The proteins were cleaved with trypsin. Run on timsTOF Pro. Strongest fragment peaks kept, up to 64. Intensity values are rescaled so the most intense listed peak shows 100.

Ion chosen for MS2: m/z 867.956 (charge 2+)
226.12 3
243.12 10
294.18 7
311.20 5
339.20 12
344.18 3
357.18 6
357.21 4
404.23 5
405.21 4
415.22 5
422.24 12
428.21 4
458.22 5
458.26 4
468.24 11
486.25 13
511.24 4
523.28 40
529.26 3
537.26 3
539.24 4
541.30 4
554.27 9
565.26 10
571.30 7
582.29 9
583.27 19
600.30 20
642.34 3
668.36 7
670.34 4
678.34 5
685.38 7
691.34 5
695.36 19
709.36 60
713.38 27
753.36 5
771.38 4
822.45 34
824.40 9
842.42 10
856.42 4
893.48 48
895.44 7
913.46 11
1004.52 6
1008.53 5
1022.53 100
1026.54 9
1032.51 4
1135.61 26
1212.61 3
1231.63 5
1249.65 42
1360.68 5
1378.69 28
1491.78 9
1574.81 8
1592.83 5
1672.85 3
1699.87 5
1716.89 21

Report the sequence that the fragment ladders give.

The uncharged mass of the precursor at m/z 867.956 (2+) is 1733.897 Da.

For the y series, read from the C-terminus and start from water plus a proton (19.018):
y2 294.18: +275.16 = a mass that would fit F + K
y3 422.24: +128.06 = Q
y4 523.28: +101.04 = T
y5 709.36: +186.08 = W
y6 822.45: +113.09 = L/I
y7 893.48: +71.03 = A
y8 1022.53: +129.05 = E
y9 1135.61: +113.08 = L/I
y10 1249.65: +114.04 = N
y11 1378.69: +129.04 = E
y12 1491.78: +113.09 = L/I
y13 1592.83: +101.05 = T
Taking the last y ion from MH+ leaves 142.07 = maybe A + A

b ions: N-terminus first, starting mass one proton (1.007):
b(n) 357.21: +356.20 = a stretch of undetermined residues
b(n) 486.25: +129.04 = E
b(n) 600.30: +114.05 = N
b(n) 713.38: +113.08 = L/I
b(n) 842.42: +129.04 = E
b(n) 913.46: +71.04 = A
b(n) 1026.54: +113.08 = L/I
b(n) 1212.61: +186.07 = W

Reading, N- to C-terminus: {142.07}TLENLEALWTQ{275.16} (unresolved stretches are given as masses). L stands for leucine or isoleucine, which have the same mass.

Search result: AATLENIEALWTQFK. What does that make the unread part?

The gap of 142.07 is AA, calculated 142.074.
The gap of 275.16 is FK, calculated 275.163.
Its calculated mass is 1733.899 Da, and the precursor gives 1733.897.

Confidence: 0.99
Peak annotations: 226.12: b3-H2O | 294.18: y2 | 339.20: b4-H2O | 344.18: int. TLE | 357.18: int. LEN | 357.21: b4 | 404.23: y3-H2O | 405.21: y3-NH3 | 415.22: int. ATLE | 422.24: y3 | 428.21: int. NIEA | 458.22: int. TLEN | 458.26: a5 | 468.24: b5-H2O | 486.25: b5 | 523.28: y4 | 582.29: b6-H2O | 583.27: b6-NH3 | 600.30: b6 | 685.38: a7 | 709.36: y5 | 713.38: b7 | 822.45: y6 | 842.42: b8 | 893.48: y7 | 913.46: b9 | 1004.52: y8-H2O | 1008.53: b10-H2O | 1022.53: y8 | 1026.54: b10 | 1135.61: y9 | 1212.61: b11 | 1249.65: y10 | 1360.68: y11-H2O | 1378.69: y11 | 1491.78: y12 | 1574.81: y13-H2O | 1592.83: y13